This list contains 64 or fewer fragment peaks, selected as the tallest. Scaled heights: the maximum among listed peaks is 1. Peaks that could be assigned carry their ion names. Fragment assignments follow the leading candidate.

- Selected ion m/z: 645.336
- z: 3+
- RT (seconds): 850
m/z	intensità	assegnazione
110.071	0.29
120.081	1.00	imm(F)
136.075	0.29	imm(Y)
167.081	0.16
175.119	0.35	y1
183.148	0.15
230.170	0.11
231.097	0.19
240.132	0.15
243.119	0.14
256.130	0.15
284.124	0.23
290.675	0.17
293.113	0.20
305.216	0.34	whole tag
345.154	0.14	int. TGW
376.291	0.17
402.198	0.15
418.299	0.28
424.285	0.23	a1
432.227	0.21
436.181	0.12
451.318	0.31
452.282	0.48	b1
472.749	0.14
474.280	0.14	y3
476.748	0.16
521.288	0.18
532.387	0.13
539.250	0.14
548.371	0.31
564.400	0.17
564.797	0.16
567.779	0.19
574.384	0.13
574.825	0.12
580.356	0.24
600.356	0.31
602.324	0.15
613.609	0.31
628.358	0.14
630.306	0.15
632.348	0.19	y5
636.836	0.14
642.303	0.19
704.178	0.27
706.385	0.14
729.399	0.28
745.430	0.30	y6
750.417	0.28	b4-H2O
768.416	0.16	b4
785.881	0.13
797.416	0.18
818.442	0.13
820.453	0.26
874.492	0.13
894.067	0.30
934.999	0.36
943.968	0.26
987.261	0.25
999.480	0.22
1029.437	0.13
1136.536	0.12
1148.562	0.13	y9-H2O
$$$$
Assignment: [+304.2071]-FQSTYEELTGWLR (0.99)
Modified residues: a TMTpro tag on the N-terminus | Share of listed intensity explained: 29% | Source protein: Microtubule-actin cross-linking factor 1, isoforms 6/7 (MACF1, O94854) | Protein positions: 1694-1706 | Species: Homo sapiens | Residues whose order the peaks leave open: Q2-T4, Y5-E7, T9-G10, W11-L12

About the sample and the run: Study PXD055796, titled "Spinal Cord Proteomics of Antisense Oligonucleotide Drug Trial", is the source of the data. Source organism: Homo sapiens. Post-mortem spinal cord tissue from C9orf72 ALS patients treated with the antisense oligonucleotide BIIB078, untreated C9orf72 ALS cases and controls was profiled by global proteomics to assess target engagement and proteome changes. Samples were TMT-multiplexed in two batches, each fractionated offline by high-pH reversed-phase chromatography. Recorded for this sample: run type: fraction series; material: spinal cord tissue; extract: high-pH reversed-phase peptide fraction; fraction: 05. Digested with trypsin. Instrument: Orbitrap Astral, HCD.